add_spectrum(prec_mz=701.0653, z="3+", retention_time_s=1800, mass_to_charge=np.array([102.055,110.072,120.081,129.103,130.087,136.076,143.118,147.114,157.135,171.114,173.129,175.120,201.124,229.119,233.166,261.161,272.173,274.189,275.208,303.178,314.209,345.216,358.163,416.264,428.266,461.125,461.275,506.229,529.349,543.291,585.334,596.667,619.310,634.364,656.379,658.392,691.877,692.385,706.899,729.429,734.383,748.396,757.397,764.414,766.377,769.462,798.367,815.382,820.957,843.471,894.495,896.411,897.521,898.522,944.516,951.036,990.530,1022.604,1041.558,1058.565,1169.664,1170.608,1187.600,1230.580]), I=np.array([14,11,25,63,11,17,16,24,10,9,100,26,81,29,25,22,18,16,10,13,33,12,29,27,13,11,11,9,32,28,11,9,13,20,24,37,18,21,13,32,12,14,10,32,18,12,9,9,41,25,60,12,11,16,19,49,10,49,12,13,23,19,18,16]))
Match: SILFIDDKFPTHADLLKK [firm]
PTMs: none | Calculated mass: 2100.1619 Da | Precursor mass error: +5.8 ppm | Intensity explained: 50% | Bonds covered: 9 of 17 | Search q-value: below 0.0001 | Species: Nitratidesulfovibrio vulgaris | Measured neutral mass: 2100.174 Da | Stretches of unproven order: S1-I2, D7-K8, P10-L16
Labelled peaks: y1 147.114, y2 275.208, y9 1022.604, y10 1169.664, y10 2+ 585.334, y12 2+ 706.899, y13 2+ 764.414, y14 2+ 820.957, y15 2+ 894.495, y15 3+ 596.667, y16 2+ 951.036, b2 201.124, b3 314.209, b4 461.275, y1-H2O 129.103, y1-NH3 130.087, b13-H2O 2+ 734.383, a2 173.129, internal LF-CO 233.166, internal LF 261.161, internal DDKF 506.229, imm H 110.072, imm F 120.081
Probable co-eluting peptide: LDEIENTVENTNAEIIQR, charge 3, m/z 701.02; its peaks: y1 175.120, b2 229.119, y2 303.178, b3 358.163, y3 416.264, y4 529.349, y5 658.392, y6 729.429, b7 815.382, y7 843.471, y8 944.516, y9 1058.565, y10 1187.600

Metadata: Species listed for the study: Nitratidesulfovibrio vulgaris str. Hildenborough and Methanococcus maripaludis S2. Sample details: material: whole cells; medium: CCMA medium, anaerobic, 37 °C; time: stationary phase. Enzyme used for proteolysis: trypsin. MS/MS on Orbitrap Exploris 480, fragmentation by HCD.